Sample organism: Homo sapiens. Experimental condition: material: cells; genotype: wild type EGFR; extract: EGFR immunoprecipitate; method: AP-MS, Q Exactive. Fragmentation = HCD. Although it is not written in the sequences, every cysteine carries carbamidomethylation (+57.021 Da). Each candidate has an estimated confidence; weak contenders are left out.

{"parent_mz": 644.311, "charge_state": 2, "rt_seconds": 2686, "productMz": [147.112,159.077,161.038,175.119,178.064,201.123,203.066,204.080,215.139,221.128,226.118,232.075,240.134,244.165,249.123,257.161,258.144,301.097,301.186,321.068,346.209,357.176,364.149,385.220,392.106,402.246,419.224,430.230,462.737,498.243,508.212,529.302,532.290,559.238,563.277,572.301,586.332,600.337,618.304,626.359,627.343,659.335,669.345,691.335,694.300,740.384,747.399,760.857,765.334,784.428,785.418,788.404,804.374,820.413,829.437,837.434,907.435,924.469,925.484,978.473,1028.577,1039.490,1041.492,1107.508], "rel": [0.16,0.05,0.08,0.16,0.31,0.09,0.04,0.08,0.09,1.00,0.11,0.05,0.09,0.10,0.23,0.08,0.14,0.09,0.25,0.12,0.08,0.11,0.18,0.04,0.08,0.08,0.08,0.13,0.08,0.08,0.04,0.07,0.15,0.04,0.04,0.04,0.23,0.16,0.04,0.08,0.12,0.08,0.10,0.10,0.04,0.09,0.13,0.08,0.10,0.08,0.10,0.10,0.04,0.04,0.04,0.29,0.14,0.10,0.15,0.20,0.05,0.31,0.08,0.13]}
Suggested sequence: TFDSPAHWAQK
Reliability: high, 99%
Molecular formula: C59H82N16O17
Calculated monoisotopic mass: 1286.6044 Da
Measured neutral mass: 1286.607 Da
Explained peaks: 221.128: a2 | 1039.490: y9 | 837.434: y7 | 249.123: b2 | 364.149: b3 | 147.112: y1 | 532.290: y4 | 258.144: y2-NH3 | 907.435: y8-NH3 | 669.345: y5 | 924.469: y8 | 740.384: y6 | 419.224: y7++ | 462.737: y8++ | 346.209: y3 | 257.161: y2-H2O | 820.413: y7-NH3 | 203.066: internal-DS